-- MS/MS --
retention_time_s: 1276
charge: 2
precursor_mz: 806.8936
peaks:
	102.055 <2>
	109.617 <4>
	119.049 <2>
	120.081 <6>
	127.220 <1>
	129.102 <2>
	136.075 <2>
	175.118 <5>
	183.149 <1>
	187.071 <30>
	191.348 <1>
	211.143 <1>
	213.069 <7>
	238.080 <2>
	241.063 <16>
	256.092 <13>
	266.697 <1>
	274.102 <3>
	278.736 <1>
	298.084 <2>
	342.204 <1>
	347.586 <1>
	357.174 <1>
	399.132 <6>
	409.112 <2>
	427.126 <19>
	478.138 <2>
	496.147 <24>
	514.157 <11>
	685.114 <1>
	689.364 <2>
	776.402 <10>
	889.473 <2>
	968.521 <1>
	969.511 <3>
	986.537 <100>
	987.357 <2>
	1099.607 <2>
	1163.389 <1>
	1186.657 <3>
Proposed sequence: C[+39.9949]PGESIPLSWNTIR
Assignment confidence: 0.75
Measured neutral mass: 1611.773 Da
Ion assignments: 102.06 = imm(E) | 175.12 = y1 | 183.15 = internal IP-CO | 187.07 = internal GE | 211.14 = internal IP | 213.07 = a2 | 241.06 = b2 | 256.09 = internal GES-H2O | 274.10 = internal GES | 298.08 = b3 | 399.13 = a4 | 409.11 = b4-H2O | 427.13 = b4 | 496.15 = b5-H2O | 514.16 = b5 | 689.36 = y5 | 776.40 = y6 | 968.52 = y8-H2O | 969.51 = y8-NH3 | 986.54 = y8 | 1186.66 = y10

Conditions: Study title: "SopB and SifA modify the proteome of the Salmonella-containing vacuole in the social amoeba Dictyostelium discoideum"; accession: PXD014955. Species listed for the study: Dictyostelium discoideum and Salmonella enterica subsp. enterica serovar Typhimurium str. 14028S. Recorded for this sample: fraction: gel slice 2. The digesting enzyme was trypsin. How were the spectra acquired? On Q Exactive, using HCD.